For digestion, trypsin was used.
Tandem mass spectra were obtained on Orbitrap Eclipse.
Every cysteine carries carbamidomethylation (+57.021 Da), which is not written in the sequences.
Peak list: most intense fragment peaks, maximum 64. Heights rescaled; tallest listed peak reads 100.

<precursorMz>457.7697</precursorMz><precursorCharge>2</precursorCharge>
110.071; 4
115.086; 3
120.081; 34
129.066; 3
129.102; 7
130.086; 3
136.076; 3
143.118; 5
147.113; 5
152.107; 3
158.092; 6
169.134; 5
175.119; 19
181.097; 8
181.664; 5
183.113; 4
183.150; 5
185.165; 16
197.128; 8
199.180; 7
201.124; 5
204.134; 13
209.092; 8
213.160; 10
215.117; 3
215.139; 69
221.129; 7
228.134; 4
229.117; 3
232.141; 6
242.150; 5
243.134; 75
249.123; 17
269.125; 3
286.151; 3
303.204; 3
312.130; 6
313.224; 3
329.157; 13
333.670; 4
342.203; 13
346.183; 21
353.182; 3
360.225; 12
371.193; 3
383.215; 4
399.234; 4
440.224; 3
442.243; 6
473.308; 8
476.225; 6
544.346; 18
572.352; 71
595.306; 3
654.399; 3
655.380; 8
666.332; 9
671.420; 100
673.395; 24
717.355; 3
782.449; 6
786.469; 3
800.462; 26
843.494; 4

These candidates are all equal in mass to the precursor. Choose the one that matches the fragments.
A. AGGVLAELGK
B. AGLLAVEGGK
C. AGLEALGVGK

C. Matched b and y ions: 5 for A, 7 for B and 12 for C.

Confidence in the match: 0.99
Peak assignments:
129.066 b2
129.102 y1-18
130.086 y1-17
147.113 y1
204.134 y2
242.150 b3
303.204 y3
353.182 b4-18
360.225 y4
371.193 b4
473.308 y5
544.346 y6
655.380 y7-18
673.395 y7
786.469 y8
843.494 y9
Looks chimeric with: LEVLINGR, 2+, precursor 457.28. Ions: y1 175.119, y2 232.141, b2 243.134, b3 342.203, y3 346.183, y5 572.352, y6 671.420, y7 800.462